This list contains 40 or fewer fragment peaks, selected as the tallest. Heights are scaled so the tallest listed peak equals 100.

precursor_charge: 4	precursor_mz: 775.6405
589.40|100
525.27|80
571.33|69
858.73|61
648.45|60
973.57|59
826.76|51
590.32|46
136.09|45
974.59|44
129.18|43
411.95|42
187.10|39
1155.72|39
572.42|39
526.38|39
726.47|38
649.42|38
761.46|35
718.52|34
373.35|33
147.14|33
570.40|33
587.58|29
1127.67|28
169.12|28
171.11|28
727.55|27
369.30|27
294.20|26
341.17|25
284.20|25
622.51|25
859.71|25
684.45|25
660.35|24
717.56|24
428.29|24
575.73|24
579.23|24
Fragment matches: none made
Ranking: no peptide assigned
Precursor neutral mass: 3098.533 Da

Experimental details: The biological source of the sample is Mus musculus. The spectra were recorded on Orbitrap Fusion Lumos. Expect fragment mass errors of up to 0.5 m/z.